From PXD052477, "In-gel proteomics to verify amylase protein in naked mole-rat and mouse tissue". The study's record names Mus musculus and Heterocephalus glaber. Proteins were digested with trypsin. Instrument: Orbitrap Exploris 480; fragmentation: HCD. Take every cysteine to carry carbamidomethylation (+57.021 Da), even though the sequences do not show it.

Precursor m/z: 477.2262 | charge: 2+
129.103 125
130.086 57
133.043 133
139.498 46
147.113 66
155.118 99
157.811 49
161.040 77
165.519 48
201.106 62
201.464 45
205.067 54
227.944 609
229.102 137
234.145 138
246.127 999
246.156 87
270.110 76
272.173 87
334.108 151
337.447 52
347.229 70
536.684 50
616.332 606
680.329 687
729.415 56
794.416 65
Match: CIGM(+15.99)ELSK [0.98]
Calculated mass: 952.4358 Da | Backbone bonds with an ion: 4 of 7 | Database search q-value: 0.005 | Stretches of unproven order: C1-I2, G3-E5
Assigned peaks: 129.10: y1-18 | 130.09: y1-17 | 133.04: a1 | 147.11: y1 | 234.15: y2 | 246.13: a2 | 334.11: internal GM(+15.99)E | 347.23: y3 | 616.33: y6-64 | 680.33: y6 | 729.42: y7-64